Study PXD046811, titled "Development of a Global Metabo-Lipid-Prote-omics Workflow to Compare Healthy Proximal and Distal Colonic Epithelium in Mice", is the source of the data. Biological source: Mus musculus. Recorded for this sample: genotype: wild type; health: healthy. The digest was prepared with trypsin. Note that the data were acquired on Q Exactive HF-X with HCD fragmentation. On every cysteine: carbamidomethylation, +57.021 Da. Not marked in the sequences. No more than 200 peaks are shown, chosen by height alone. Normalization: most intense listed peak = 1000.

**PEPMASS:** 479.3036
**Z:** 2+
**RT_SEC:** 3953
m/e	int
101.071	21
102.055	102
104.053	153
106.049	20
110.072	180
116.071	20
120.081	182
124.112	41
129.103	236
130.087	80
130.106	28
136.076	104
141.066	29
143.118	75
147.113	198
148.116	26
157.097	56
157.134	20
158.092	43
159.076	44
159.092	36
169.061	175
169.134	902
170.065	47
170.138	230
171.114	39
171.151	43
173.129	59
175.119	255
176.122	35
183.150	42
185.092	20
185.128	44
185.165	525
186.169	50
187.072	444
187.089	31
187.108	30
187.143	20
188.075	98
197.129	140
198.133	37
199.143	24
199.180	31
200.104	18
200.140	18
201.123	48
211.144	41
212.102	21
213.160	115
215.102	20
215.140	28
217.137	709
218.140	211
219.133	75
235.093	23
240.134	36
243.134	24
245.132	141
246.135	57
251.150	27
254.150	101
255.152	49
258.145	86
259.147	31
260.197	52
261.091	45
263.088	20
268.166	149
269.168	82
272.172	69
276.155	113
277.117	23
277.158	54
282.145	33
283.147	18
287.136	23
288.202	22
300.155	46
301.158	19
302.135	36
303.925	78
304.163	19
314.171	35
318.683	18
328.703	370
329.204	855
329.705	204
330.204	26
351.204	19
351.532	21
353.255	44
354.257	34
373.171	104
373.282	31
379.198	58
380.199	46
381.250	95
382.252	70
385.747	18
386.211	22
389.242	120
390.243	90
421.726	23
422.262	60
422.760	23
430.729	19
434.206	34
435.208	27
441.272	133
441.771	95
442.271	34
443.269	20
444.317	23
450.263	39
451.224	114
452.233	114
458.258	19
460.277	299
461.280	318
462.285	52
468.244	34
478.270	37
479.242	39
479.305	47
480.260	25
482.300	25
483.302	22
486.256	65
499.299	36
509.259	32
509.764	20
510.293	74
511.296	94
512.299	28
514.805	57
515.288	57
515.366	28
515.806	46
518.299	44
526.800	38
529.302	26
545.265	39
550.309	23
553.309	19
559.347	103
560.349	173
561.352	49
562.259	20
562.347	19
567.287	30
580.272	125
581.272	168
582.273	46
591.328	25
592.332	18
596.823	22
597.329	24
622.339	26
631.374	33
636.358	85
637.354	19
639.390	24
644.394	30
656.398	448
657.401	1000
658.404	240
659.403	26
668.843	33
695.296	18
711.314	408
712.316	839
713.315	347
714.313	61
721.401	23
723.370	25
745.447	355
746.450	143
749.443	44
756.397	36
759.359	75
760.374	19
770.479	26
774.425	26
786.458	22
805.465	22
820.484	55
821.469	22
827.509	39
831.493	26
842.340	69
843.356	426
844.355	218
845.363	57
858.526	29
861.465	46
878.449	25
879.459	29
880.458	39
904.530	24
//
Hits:
1. VITEAAILK: 90%
Modified residues: none
Chemical formula: C44H80N10O13
Calculated monoisotopic mass: 956.5906 Da
Precursor error: +2.1 ppm
Cleavages seen: 7 of 8
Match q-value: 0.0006
Species: Mus musculus
Order not fixed by the main ion series: E4-A5
Peak annotations:
| m/z | ion |
|---|---|
| 102.055 | imm E |
| 129.103 | y1-H2O |
| 130.087 | y1-NH3 |
| 130.106 | y1-H2O 13C |
| 147.113 | y1 |
| 148.116 | y1 13C |
| 185.165 | a2 |
| 186.169 | a2 13C |
| 213.160 | b2 |
| 260.197 | y2 |
| 373.282 | y3 |
| 444.317 | y4 |
| 479.305 | parent++ |
| 644.394 | y6 |
| 745.447 | y7 |
| 746.450 | y7 13C |
| 858.526 | y8 |
Likely co-fragmented peptide: EGLPVALEK [z=2] - b2 187.072, y2 276.155, b3 300.155, y3 389.242, y4 460.277, y5 559.347, y6 656.398